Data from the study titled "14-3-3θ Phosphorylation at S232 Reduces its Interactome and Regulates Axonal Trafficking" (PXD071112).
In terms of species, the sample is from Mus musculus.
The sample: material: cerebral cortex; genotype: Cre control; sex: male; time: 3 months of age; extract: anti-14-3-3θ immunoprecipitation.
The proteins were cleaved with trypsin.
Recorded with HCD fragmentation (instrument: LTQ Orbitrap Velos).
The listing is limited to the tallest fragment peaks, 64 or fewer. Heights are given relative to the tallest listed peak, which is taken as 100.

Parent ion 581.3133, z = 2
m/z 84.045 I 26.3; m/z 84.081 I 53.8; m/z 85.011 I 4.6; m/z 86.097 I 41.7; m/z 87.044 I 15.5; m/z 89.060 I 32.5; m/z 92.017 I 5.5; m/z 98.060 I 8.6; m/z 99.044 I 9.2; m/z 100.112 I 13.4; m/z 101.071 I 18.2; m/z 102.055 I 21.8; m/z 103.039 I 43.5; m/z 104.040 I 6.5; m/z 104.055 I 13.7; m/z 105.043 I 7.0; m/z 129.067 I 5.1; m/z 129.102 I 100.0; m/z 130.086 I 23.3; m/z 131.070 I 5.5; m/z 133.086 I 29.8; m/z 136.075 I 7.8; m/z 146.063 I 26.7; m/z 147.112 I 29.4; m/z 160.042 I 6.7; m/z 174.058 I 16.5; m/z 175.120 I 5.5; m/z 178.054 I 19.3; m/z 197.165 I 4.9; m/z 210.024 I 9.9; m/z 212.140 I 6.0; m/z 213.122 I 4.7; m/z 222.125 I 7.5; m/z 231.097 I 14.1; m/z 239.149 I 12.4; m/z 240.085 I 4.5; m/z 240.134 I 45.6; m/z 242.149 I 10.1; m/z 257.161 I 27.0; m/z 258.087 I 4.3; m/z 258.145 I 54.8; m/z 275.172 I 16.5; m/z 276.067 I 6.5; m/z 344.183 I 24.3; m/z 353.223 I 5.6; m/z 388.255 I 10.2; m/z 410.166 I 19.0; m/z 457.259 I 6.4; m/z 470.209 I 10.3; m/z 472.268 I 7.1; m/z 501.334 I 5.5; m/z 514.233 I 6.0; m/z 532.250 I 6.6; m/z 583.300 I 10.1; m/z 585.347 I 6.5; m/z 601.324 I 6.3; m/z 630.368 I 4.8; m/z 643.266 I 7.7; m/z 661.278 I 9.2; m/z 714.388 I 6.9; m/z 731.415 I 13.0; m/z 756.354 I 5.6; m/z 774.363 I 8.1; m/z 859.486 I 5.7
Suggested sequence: [+26.0157]-M[+15.9949]EKTELIQK - very likely
Modified residues: an acetaldehyde adduct on the N-terminus and oxidation on M1
Explained intensity: 55%
Protein match: 14-3-3 protein theta (Ywhaq, P68254)
Protein positions: 1-9
Precursor neutral mass: 1160.612 Da
Order not fixed by the main ion series: E2-T4
Fragment annotation: E-H2O immonium (84.05); K-NH3 immonium (84.08); L/I immonium (86.10); Q immonium (101.07); E immonium (102.06); M immonium (104.06); y1-H2O (129.10); y1-NH3 (130.09); a1 (146.06); y1 (147.11); b1 (174.06); y2-H2O (257.16); y2-NH3 (258.15); y2 (275.17); internal-TEL (344.18); y3 (388.26); y4 (501.33); b4-H2O (514.23); b4 (532.25); b5-H2O (643.27); b5 (661.28); b6-H2O (756.35); b6 (774.36)